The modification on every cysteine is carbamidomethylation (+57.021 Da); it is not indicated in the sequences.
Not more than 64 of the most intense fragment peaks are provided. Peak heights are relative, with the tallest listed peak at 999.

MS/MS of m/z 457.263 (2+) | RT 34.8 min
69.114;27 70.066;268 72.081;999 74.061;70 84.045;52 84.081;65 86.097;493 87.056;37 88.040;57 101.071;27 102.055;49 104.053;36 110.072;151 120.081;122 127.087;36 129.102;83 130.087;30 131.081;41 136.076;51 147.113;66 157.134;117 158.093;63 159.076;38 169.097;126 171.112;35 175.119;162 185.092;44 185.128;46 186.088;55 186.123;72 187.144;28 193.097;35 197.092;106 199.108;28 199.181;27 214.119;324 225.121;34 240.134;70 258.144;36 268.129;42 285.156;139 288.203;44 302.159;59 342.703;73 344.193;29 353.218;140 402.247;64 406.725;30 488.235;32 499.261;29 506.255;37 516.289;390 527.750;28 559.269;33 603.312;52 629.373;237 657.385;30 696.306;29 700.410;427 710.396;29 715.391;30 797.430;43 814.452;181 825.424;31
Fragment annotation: 175.12 -> y_1 | 288.20 -> y_2 | 402.25 -> y_3 | 516.29 -> y_4 | 629.37 -> y_5 | 700.41 -> y_6 | 814.45 -> y_7 | 214.12 -> b_2 | 285.16 -> b_3 | 158.09 -> y_1-NH3 | 499.26 -> y_4-NH3 | 797.43 -> y_7-NH3 | 197.09 -> b_2-NH3 | 268.13 -> b_3-NH3 | 186.12 -> a_2 | 157.13 -> internal AL-CO | 185.13 -> internal AL | 186.09 -> internal NA | 72.08 -> imm(V) | 86.10 -> imm(L/I) | 87.06 -> imm(N)
Possible peptides: {"VNALNNIR": "99%"}
Mods: none
Formula: C38H68N14O12
Calculated monoisotopic mass: 912.5141 Da
Order not shown by the fragments: none

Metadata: Source organism: Methylocystis hydrogenophila. Experimental condition: strain: SC2; material: cells. Protein cleavage by trypsin. Acquired on Q Exactive.